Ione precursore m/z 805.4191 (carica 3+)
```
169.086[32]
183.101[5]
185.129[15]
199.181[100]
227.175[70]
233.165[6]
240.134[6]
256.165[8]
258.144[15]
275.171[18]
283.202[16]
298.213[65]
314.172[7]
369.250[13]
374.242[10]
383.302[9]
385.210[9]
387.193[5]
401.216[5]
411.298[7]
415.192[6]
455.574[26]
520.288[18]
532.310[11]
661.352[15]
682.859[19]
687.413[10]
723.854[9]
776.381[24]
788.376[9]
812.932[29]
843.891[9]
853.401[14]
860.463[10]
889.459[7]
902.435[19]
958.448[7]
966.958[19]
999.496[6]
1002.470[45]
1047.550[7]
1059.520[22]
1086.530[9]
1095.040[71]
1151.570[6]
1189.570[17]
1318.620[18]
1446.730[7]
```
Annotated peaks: 199.181 a2; 227.175 b2; 298.213 b3; 1002.470 y18^2; 776.381 y7; 966.958 y17^2; 902.435 y16^2; 275.171 y2; 1318.620 y12; 1189.570 y11; 258.144 y2-NH3; 185.129 int IA; 661.352 y6; 369.250 int IALA; 532.310 y5; 374.242 y3; 788.376 y14^2; 385.210 int ALAE; 723.854 y13^2; 383.302 a4; 843.891 y15-H2O^2; 256.165 int ALA; 958.448 y17-NH3^2; 1446.730 y13; 411.298 b4; 889.459 y8; 314.172 int LAE
First choice: IIALAEVEEKEGENLDESAVQK 99%
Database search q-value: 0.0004; Neutral mass: 2413.235 Da; Residues the ladder does not order: V7-E8, G12-N14, S18-A19, Q21-K22

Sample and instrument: The sample comes from Xenopus laevis. Protease for the digest: trypsin. The mass spectrometer used for acquisition was Q Exactive.